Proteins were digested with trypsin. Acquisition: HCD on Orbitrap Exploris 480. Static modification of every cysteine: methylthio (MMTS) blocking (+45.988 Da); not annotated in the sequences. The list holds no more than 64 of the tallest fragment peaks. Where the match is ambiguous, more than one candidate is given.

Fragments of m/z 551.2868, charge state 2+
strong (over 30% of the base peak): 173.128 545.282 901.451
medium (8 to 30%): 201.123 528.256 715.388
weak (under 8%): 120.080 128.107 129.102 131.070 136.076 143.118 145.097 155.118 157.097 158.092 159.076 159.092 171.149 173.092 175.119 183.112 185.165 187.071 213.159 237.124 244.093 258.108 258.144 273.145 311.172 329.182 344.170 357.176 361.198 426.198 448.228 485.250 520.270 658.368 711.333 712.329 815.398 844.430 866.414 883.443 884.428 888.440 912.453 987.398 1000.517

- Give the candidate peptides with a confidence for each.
  #1 TVGEGLPSWR (high, 99%)

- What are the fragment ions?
  internal VG-CO (129.10); internal VG (157.10); y1-NH3 (158.09); internal GE-CO (159.08); Imm-W (159.09); a2 (173.13); y1 (175.12); b2-H2O (183.11); internal GE (187.07); b2 (201.12); internal GEG (244.09); b3 (258.14); y2-NH3 (344.17); internal GEGL (357.18); y2 (361.20); b5-H2O (426.20); y3 (448.23); y4-NH3 (528.26); y4 (545.28); y5 (658.37); y6 (715.39); y7 (844.43); y8-H2O (883.44); y8-NH3 (884.43); y8 (901.45); y9 (1000.52)

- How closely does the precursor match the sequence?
  From the calculated m/z, 551.2880, an error of -2.2 ppm follows.

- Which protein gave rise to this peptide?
  Uncharacterized protein (AXG93_399s1250, A0A176WL04), residues 396 to 405.

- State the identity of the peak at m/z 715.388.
  It is y6 at m/z 715.388: the last 6 residues (GLPSWR), charge 1+.